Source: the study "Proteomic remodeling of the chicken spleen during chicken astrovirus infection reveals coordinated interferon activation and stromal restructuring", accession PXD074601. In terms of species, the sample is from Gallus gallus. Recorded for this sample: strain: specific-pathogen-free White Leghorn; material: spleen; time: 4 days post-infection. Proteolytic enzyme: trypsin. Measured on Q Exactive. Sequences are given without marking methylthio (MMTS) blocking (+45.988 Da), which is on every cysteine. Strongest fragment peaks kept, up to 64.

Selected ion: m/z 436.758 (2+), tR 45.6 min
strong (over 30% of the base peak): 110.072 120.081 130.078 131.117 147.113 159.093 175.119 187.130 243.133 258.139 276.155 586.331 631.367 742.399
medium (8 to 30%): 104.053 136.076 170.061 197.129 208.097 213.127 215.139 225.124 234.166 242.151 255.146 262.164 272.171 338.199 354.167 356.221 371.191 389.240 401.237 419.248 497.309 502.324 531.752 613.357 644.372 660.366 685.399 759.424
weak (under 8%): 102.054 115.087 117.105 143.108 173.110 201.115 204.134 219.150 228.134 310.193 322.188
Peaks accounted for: {"y1 +K": 147.11, "y2 +E": 276.16, "y3 +L": 389.24, "y4 +I": 502.32, "y5 +E": 631.37, "y6 +Q": 759.42, "b2 +LQ": 242.15, "b3 +E": 371.19, "y5-H2O": 613.36, "y6-NH3": 742.40, "b2-NH3": 225.12, "b3-NH3": 354.17, "internal EIL": 356.22, "imm. E": 102.05}
Rank 1: LQEILEK
Match confidence: 75%
Competing matches: LQELIEK, 20%
The sequence fits with Ile and with Leu.
Observed mass: 871.501 Da